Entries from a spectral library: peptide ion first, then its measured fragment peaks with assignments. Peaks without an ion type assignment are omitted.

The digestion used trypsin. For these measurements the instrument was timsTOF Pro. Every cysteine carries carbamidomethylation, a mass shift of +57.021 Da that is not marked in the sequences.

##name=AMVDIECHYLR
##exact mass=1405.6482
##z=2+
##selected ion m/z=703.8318
[271.17,29] (y2-17)
[358.16,29] (internal DIE)
[430.69,33] (y6-17(2+))
[451.26,113] (y3)
[457.23,28] (internal VDIE)
[544.25,41] (y8-18(2+))
[553.26,211] (y8(2+))
[571.29,53] (y4-17)
[588.32,261] (y4)
[602.79,265] (y9(2+))
[694.82,64] (prec-18(2+))
[748.35,504] (y5)
[877.39,614] (y6)
[990.48,465] (y7)
[1105.50,481] (y8)
[1204.57,228] (y9)
[1406.66,1000] (prec)
Probability correct: 0.99

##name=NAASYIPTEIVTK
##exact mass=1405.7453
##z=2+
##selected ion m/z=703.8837
[240.10,20] (b3-17)
[257.12,45] (b3)
[304.13,26] (internal ASY-18)
[322.14,15] (internal ASY)
[326.14,60] (b4-18)
[327.13,17] (b4-17)
[328.15,41] (internal PTE)
[344.15,41] (b4)
[347.23,34] (y3)
[435.22,13] (internal ASYI)
[441.23,109] (internal IPTE)
[460.31,35] (y4)
[479.22,22] (a5)
[489.21,110] (b5-18)
[490.19,20] (b5-17)
[507.22,46] (b5)
[540.30,98] (internal PTEIV)
[589.35,23] (y5)
[592.31,24] (a6)
[602.29,21] (b6-18)
[603.28,25] (b6-17)
[620.30,43] (b6)
[641.35,44] (internal PTEIVT)
[690.40,23] (y6)
[769.45,45] (y7-18)
[787.45,1000] (y7)
[900.54,247] (y8)
[1063.60,161] (y9)
[1132.62,11] (y10-18)
[1150.63,251] (y10)
[1203.66,16] (y11-18)
[1221.67,125] (y11)
Probability correct: 0.99

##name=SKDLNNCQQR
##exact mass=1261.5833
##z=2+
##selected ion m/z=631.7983
[426.24,46] (b4-18)
[431.24,64] (y3)
[574.23,64] (y4-17)
[588.28,78] (y9(2+))
[591.26,230] (y4)
[622.80,108] (prec-18(2+))
[705.30,200] (y5)
[819.35,1000] (y6)
[1047.45,381] (y8)
Probability correct: 0.99